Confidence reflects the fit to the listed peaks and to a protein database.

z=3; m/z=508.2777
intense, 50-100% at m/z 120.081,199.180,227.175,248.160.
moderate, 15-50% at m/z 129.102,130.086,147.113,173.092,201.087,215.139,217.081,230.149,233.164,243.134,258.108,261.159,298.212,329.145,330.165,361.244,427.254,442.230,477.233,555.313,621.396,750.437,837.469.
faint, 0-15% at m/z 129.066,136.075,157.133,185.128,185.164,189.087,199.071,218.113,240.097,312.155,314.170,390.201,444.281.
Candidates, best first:
1. LLAEQMSELFITK - very strong
Molecular formula: C69H115N15O21S
Precursor error: +0.0 ppm
Intensity explained: 95%
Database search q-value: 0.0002
Source protein: Serine hydroxymethyltransferase (glyA, B5Y8G6)
Location: 377-389
Protein's organism: Coprothermobacter proteolyticus
Order not shown by the fragments: L9-F10
Assigned peaks:
120.081	immonium F
129.102	y1-H2O
130.086	y1-NH3
147.113	y1
157.133	internal LA-CO
173.092	internal AE-CO
185.128	internal LA
189.087	internal SE-CO
199.071	internal SE-H2O
199.180	a2
201.087	internal AE
215.139	internal IT
217.081	internal SE
227.175	b2
230.149	y2-H2O
233.164	internal LF-CO
240.097	internal EQ-H2O
243.134	internal EL
248.160	y2
258.108	internal EQ
261.159	internal LF
298.212	b3
312.155	internal SEL-H2O
314.170	internal LAE
329.145	internal AEQ
330.165	internal SEL
361.244	y3
390.201	internal ELF
427.254	b4
442.230	internal LAEQ
477.233	internal SELF
555.313	b5
621.396	y5
750.437	y6
837.469	y7

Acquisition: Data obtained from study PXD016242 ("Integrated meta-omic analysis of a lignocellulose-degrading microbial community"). Conditions of this sample: organism: SEM1b microbial consortium (Ruminiclostridium thermocellum, Coprothermobacter proteolyticus, Methanothermobacter thermautotrophicus and others); material: cells from culture; medium: spruce cellulose medium; time: 18 h. The protein sample was treated with trypsin for digestion. MS/MS on Q Exactive, fragmentation by HCD.